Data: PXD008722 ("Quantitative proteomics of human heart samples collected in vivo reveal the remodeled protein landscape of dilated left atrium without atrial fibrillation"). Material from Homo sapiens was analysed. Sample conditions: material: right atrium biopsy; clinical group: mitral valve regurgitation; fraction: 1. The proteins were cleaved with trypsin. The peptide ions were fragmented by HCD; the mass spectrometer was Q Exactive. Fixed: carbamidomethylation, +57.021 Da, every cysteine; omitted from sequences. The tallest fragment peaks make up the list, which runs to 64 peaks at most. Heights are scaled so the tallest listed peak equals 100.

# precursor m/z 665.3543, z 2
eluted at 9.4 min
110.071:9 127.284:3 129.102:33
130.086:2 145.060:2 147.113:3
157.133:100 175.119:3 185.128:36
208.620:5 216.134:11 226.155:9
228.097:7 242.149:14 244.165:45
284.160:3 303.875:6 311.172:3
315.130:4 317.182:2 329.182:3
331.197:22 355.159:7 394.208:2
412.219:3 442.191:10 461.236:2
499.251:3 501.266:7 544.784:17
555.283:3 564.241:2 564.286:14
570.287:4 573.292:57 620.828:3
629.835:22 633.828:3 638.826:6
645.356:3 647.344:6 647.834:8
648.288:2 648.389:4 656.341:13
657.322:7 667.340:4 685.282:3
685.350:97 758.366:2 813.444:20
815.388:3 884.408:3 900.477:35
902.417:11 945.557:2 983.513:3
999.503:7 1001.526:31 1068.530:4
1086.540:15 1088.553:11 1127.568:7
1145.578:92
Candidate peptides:
- AIGSTSKPQESPK: 99%
Modified residues: none | Chemical formula: C56H96N16O21 | Cleavages seen: 10 of 12 | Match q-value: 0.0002 | Organism: Homo sapiens | Precursor neutral mass: 1328.694 Da | Stretches of unproven order: P8-E10
Explained peaks: 129.102 = y1-H2O, 130.086 = y1-NH3, 145.060 = internal GS, 147.113 = y1, 157.133 = a2, 185.128 = b2, 216.134 = internal SK, 226.155 = y2-H2O, 242.149 = b3, 244.165 = y2, 311.172 = b4-H2O, 317.182 = internal TSK, 329.182 = b4, 331.197 = y3, 355.159 = internal PQE, 412.219 = b5-H2O, 442.191 = internal PQES, 499.251 = b6-H2O, 501.266 = y9^2+, 544.784 = y10^2+, 564.286 = y11-H2O^2+, 570.287 = y5-H2O, 573.292 = y11^2+, 620.828 = y12-H2O^2+, 629.835 = y12^2+, 645.356 = b7, 656.341 = p-H2O^2+, 667.340 = y6-H2O, 685.350 = y6, 813.444 = y7, 900.477 = y8, 983.513 = y9-H2O, 999.503 = b10, 1001.526 = y9, 1068.530 = b11-H2O, 1086.540 = b11, 1088.553 = y10, 1127.568 = y11-H2O, 1145.578 = y11